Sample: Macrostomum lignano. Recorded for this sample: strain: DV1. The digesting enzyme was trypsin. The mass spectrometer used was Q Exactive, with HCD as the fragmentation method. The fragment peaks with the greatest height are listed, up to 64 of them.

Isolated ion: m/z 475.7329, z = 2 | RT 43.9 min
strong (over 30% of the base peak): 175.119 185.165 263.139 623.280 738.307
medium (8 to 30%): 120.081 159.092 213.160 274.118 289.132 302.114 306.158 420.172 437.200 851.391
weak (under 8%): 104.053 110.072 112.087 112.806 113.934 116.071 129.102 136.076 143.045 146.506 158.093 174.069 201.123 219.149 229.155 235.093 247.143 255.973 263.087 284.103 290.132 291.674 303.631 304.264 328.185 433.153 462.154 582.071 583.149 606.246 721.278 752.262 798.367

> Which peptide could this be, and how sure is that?
VLDWMMR
Match confidence: very high, 99%

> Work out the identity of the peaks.
104.053 [M immonium] | 112.087 [R-NH3 immonium] | 158.093 [y1-NH3] | 159.092 [W immonium] | 175.119 [y1] | 185.165 [a2] | 213.160 [b2] | 235.093 [internal-MM-CO] | 263.087 [internal-MM] | 274.118 [internal-DW-CO] | 289.132 [y2-NH3] | 302.114 [internal-DW] | 303.631 [y4-NH3++] | 306.158 [y2] | 328.185 [b3] | 420.172 [y3-NH3] | 433.153 [internal-DWM] | 437.200 [y3] | 623.280 [y4] | 721.278 [y5-NH3] | 738.307 [y5] | 851.391 [y6]

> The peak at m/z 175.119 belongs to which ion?
The ion observed at m/z 175.119 is y1. It represents the last residue (R), charge 1+.